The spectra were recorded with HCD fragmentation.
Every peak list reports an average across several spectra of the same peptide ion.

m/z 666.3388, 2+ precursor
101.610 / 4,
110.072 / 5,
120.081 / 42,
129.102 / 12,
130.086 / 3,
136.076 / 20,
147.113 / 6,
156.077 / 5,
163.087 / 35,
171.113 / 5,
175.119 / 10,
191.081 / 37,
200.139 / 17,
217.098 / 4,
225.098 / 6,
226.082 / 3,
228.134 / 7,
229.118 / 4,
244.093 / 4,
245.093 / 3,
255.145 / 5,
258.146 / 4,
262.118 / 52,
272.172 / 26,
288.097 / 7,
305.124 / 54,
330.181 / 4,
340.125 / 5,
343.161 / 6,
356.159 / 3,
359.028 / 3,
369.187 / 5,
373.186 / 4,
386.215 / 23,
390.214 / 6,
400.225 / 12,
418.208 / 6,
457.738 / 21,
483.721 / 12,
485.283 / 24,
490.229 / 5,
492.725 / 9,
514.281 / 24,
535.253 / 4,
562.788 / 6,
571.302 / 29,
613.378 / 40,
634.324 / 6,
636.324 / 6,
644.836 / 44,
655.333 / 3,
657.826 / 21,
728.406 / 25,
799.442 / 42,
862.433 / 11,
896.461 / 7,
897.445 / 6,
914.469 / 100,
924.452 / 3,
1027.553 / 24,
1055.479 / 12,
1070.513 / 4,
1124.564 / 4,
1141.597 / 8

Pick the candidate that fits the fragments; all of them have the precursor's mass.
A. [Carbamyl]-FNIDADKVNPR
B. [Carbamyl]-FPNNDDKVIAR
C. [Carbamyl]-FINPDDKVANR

A = [Carbamyl]-FNIDADKVNPR.

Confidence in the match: near certain, 99%
Matched peaks: 914.469 [y8] | 305.124 [b2] | 120.081 [Imm-F] | 799.442 [y7] | 613.378 [y5] | 191.081 [b1] | 163.087 [a1] | 571.302 [y10++] | 272.172 [y2] | 728.406 [y6] | 1027.553 [y9] | 514.281 [y9++] | 485.283 [y4] | 386.215 [y3] | 657.826 [p-NH3++] | 457.738 [y8++] | 200.139 [internal-NI-CO] | 400.225 [y7++] | 175.119 [y1] | 1141.597 [y10] | 228.134 [internal-NI] | 288.097 [b2-NH3] | 896.461 [y8-H2O] | 897.445 [y8-NH3] | 343.161 [internal-NID] | 418.208 [b3] | 390.214 [a3] | 562.788 [y10-NH3++] | 255.145 [y2-NH3] | 369.187 [y3-NH3] | 1124.564 [y10-NH3] | 229.118 [internal-ID]